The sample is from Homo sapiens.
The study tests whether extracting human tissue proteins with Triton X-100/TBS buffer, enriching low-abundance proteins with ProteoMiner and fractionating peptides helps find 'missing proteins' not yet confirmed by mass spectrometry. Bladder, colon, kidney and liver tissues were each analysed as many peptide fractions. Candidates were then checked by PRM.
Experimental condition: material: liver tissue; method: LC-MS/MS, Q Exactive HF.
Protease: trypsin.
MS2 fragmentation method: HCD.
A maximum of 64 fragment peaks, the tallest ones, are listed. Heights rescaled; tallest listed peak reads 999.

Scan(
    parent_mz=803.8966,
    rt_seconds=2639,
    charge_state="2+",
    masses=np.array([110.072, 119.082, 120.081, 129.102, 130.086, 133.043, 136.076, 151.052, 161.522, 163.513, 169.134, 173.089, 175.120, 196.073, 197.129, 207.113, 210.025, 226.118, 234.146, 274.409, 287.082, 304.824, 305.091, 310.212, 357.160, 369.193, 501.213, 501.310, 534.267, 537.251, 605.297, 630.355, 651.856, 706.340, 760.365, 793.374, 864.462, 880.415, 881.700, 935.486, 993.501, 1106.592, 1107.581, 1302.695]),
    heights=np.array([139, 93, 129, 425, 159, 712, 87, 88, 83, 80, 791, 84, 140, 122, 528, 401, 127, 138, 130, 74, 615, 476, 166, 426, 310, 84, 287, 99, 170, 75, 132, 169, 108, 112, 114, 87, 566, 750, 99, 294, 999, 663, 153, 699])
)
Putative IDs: {"(carb)-TC(cam)PVIISSTAHYSK": "very high"}
PTMs: carbamylation on the N-terminus and carbamidomethylation on C2 | Elemental formula: C69H111N19O23S | Calculated monoisotopic mass: 1605.7821 Da | Precursor error: -2.1 ppm | Bond coverage: 9 of 13 | From protein: Threonine synthase-like 1 (THNSL1, Q8IYQ7) | Organism: Homo sapiens | Observed mass: 1605.779 Da | Order taken from the database: T1-C2, P3-V4, H11-Y12, S13-K14
Ion assignments: immonium H = 110.072, y1-H2O = 129.102, y1-NH3 = 130.086, immonium C(cam) = 133.043, immonium Y = 136.076, PV-CO internal = 169.134, PV internal = 197.129, y2 = 234.146, b2-H2O = 287.082, b2 = 305.091, PVI internal = 310.212, C(cam)PV internal = 357.160, b4 = 501.213, y4 = 534.267, y5 = 605.297, y12 2+ = 651.856, y6 = 706.340, y7 = 793.374, y8 = 880.415, y9 = 993.501, y10 = 1106.592, y12 = 1302.695